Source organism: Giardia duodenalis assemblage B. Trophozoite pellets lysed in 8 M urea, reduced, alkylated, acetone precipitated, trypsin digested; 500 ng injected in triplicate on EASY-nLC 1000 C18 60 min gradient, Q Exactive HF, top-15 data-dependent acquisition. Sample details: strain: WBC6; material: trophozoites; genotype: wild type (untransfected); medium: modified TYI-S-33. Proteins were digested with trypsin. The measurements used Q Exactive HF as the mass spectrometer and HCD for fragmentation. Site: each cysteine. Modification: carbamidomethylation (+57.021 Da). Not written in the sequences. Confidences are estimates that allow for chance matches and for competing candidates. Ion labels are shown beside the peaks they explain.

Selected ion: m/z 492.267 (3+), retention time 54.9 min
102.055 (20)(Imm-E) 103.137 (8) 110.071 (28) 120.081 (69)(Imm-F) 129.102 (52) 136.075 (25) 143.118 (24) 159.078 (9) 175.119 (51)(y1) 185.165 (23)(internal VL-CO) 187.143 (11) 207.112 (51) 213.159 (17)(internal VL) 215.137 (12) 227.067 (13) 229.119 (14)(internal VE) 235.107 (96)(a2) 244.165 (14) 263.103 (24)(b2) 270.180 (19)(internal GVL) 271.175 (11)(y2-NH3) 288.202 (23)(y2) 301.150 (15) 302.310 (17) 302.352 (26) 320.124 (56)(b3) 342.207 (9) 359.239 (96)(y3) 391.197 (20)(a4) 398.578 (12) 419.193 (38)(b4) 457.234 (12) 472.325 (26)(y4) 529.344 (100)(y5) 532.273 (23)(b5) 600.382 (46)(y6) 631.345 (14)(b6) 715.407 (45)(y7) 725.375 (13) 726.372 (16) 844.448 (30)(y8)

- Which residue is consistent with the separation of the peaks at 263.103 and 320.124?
  The residue matching the gap of 57.021 is glycine (G), residue mass 57.021.

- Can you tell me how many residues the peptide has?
  Residue count: 14.

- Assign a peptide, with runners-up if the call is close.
  DFGVLVEDAGIALR
P(correct): 0.99

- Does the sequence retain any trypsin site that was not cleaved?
  Missed cleavages: none.

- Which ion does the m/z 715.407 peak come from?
  Peak m/z 715.407 -> y7: the last 7 residues (DAGIALR), charge 1+.

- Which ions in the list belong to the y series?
  y1, y2, y3, y4, y5, y6, y7 and y8.